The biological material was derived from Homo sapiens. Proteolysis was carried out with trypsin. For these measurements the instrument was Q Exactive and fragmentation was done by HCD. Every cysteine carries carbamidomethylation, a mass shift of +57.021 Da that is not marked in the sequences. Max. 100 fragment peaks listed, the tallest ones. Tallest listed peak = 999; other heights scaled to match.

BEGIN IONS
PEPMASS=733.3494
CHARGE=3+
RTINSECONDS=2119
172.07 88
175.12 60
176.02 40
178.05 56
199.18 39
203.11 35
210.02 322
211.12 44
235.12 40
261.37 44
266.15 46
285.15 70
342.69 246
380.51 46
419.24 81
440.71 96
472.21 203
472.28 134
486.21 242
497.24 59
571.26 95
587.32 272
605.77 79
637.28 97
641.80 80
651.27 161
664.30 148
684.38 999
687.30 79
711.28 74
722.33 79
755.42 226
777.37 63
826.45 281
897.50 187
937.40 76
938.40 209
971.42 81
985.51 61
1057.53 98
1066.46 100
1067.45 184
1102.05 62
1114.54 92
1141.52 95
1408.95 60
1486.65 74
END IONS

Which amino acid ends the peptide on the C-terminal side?
The residue is arginine (R).

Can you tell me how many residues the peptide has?
20 residues in total.

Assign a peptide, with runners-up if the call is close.
1) ARPHSDFCLGCAAAPPAPFR: 99%

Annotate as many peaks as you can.
175.12: y1; 419.24: y3; 587.32: y5; 684.38: y6; 342.69: y6++; 755.42: y7; 826.45: y8; 897.50: y9; 1057.53: y10; 1114.54: y11; 664.30: b6; 971.42: b8; 486.21: b8++; 1141.52: b10; 571.26: b10++; 651.27: b11++; 722.33: b13++; 211.12: b2-NH3; 1067.45: b9-NH3; 235.12: int(PH); 266.15: int(APP)

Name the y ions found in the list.
y1, y3, y5, y6, y7, y8, y9, y10 and y11.

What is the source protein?
Tumor necrosis factor receptor superfamily member 12A (TNFRSF12A, Q9NP84), residues 57 to 76.

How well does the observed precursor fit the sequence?
-2.1 ppm, based on a calculated m/z of 733.3509.

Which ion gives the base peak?
m/z 684.38 is labelled y6, which refers to the last 6 residues (PPAPFR), charge 1+.